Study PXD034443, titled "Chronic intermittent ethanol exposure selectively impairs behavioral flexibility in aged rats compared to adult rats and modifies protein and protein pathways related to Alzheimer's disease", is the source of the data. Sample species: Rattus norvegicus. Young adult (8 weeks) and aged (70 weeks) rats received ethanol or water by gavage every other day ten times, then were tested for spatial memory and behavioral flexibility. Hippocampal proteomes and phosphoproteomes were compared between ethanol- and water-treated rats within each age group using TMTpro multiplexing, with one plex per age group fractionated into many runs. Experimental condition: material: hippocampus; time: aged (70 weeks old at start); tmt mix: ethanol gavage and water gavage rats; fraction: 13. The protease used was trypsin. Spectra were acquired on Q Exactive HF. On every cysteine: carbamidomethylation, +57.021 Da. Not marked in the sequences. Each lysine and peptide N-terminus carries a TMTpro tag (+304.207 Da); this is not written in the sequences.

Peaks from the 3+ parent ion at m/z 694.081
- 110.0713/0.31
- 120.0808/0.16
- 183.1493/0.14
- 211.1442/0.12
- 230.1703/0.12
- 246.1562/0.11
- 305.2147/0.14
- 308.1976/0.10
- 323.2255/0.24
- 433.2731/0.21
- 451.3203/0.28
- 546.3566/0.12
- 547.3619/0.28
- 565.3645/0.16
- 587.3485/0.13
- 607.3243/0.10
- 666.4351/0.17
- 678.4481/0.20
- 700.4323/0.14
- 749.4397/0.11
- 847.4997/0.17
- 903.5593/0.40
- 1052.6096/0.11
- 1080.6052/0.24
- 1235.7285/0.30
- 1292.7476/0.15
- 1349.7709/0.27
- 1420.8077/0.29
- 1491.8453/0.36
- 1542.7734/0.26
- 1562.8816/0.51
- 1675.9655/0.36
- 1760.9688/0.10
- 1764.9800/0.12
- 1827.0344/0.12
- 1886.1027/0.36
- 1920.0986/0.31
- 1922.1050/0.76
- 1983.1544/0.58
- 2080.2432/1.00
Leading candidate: GFMKEELSVK
Confidence: 60%
Alternatives: none found
Neutral mass: 2079.221 Da
Ion assignments:
120.0808: F immonium
305.2147: whole tag
451.3203: y1+